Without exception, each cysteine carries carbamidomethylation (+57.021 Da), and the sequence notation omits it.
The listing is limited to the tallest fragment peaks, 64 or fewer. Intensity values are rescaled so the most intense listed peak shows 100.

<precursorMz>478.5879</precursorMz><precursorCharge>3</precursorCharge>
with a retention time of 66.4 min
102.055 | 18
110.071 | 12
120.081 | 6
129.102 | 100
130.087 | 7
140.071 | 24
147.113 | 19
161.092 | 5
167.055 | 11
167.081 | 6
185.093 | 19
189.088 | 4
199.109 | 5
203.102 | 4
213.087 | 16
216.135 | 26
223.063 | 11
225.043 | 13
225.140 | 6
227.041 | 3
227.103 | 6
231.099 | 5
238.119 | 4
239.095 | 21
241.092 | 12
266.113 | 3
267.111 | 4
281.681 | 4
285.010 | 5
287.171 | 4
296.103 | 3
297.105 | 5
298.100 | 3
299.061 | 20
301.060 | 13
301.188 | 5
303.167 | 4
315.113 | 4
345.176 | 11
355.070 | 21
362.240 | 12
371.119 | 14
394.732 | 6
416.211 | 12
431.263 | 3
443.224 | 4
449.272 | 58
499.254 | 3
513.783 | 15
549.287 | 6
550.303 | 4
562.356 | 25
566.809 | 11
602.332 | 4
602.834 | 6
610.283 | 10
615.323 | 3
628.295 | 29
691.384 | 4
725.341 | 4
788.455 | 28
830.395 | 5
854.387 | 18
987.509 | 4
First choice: ETASKEPEISSKK, 99%
Modifications: none
Formula: C60H104N16O24
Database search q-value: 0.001
Measured neutral mass: 1432.742 Da
Ions assigned: {"102.055": "a1", "129.102": "y1-18", "130.087": "y1-17", "147.113": "y1", "199.109": "int. EP-28", "203.102": "a2", "213.087": "b2-18", "216.135": "y4-18(2+)", "225.140": "y4(2+)", "227.103": "int. EP", "231.099": "b2", "281.681": "y5(2+)", "287.171": "int. ASK", "303.167": "int. SSK", "345.176": "int. SKE", "362.240": "y3", "394.732": "y7(2+)", "416.211": "int. ASKE", "431.263": "y4-18", "449.272": "y4", "499.254": "b5-18", "562.356": "y5", "566.809": "y10(2+)", "602.332": "y11(2+)", "602.834": "y11(2+) 13C", "628.295": "b6-18", "725.341": "b7-18", "788.455": "y7", "854.387": "b8-18"}

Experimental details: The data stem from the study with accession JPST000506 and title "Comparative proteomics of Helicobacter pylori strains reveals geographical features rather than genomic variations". Experimental condition: organism: Helicobacter pylori. Enzyme: trypsin.